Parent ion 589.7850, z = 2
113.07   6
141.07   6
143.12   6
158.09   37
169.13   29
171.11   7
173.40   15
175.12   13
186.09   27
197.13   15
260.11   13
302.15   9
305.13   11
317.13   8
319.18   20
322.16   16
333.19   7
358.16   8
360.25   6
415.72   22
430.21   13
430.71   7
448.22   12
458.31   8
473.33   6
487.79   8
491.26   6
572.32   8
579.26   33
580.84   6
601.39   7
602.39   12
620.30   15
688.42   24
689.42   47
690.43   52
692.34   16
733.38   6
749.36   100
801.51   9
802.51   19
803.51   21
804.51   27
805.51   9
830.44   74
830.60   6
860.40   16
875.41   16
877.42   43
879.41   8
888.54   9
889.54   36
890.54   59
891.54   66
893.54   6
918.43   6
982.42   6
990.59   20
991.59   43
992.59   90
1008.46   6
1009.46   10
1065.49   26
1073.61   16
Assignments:
- y1, 175.12
- y3, 319.18
- y4, 448.22
- y5, 579.26
- y6, 692.34
- y7, 749.36
- y8, 877.42
- y9, 1008.46
- y10, 1065.49
- b2, 171.11
- b3, 302.15
- b4, 430.21
- b8, 860.40
- y1-NH3, 158.09
- y8-NH3^2, 430.71
- a2, 143.12
- int. GMQ, 317.13
Assignment: LGMQGLMEGSR, 0.99
Molecular formula: C47H83N15O16S2; Backbone bonds with an ion: 9 of 10; Precursor neutral mass: 1177.555 Da

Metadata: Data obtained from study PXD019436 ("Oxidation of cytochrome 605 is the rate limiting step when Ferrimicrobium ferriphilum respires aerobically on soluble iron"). The sample was prepared from Ferrimicrobium acidiphilum DSM 19497. The sample: run type: fraction series; strain: DSM 19497; material: cells; fraction: basic reverse phase fraction 10. The peptides come from proteins digested with trypsin. Setup: Orbitrap Fusion, HCD.